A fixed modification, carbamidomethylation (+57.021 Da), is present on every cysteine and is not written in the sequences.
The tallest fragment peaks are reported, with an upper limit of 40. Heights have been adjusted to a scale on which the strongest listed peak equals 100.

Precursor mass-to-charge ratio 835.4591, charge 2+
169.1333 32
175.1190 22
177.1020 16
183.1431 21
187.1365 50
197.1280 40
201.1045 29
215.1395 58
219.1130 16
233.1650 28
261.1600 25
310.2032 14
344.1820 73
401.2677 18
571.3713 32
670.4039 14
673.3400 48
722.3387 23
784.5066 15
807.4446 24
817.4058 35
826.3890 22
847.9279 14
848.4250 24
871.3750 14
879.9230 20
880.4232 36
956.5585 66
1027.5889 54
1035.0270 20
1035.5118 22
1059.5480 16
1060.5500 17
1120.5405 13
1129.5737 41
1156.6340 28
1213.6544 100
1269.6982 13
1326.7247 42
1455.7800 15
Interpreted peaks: 175.1190 (y1 +R); 784.5066 (y7); 956.5585 (y9 +GD); 1027.5889 (y10 +A); 1156.6340 (y11 +E); 1213.6544 (y12 +G); 1455.7800 (y14 +EI); 215.1395 (b2 +TL); 344.1820 (b3 +E); 197.1280 (b2-H2O)
Ranked matches:
* TLEIGEAGDNVGILLR 99%
Explained intensity: 39%; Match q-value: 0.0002; Protein match: Elongation factor Tu, apicoplast (tufA, Q9TMM9); Location: 267-282; Residues whose order the peaks leave open: T1-L2, G8-D9, N10-L15

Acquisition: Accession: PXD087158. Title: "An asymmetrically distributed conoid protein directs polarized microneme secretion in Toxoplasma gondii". The specimen is from Toxoplasma gondii ME49. Conditions of this sample: extract: streptavidin enrichment of biotinylated proteins, in-gel tryptic digest. Proteolysis was carried out with trypsin.